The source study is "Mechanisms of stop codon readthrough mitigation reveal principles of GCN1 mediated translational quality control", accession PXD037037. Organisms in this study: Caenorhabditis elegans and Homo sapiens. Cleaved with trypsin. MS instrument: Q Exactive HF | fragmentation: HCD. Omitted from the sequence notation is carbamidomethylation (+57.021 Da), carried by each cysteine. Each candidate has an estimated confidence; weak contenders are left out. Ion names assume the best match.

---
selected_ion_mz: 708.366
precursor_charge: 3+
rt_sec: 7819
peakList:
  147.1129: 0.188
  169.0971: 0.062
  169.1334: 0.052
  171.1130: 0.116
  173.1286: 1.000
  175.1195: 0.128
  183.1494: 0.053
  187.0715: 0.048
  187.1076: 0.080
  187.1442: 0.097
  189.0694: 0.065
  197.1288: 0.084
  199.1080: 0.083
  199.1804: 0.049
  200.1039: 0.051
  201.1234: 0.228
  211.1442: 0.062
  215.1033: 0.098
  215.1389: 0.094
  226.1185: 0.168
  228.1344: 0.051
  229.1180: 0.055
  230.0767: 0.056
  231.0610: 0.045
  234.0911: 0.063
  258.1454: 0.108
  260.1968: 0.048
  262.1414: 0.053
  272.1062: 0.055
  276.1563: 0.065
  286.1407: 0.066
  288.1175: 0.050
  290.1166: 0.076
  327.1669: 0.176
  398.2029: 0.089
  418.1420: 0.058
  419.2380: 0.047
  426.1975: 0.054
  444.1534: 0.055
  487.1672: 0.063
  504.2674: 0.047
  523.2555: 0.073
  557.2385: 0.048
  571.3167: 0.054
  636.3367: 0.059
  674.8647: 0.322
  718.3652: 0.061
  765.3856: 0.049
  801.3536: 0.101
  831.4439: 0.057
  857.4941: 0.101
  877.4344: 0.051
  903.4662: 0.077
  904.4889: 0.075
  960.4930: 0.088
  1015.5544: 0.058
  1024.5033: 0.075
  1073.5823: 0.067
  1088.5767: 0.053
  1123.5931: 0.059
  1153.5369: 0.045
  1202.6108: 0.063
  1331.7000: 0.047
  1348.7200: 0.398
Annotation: [(147.1129, "y1"), (173.1286, "a2"), (201.1234, "b2"), (230.0767, "GDG internal"), (258.1454, "b3"), (272.1062, "GMT-H2O internal"), (276.1563, "y2"), (286.1407, "IGD internal"), (290.1166, "GMT internal"), (674.8647, "y11^2"), (718.3652, "PQLQNH internal"), (1331.7000, "y11-NH3"), (1348.7200, "y11")]
Possible peptides:
  SIGDGMTIPQLQNHLEIEK (90%)
PTMs: none | Molecular formula: C91H151N25O31S | Theoretical neutral mass: 2122.0729 Da | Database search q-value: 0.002 | Source protein: Activating signal cointegrator 1 complex subunit 3 (CELE_Y54E2A.4, Q9XWI1) | Location: 1829-1847 | Protein's organism: Caenorhabditis elegans | Order taken from the database: S1-I2, D4-I8, P9-I17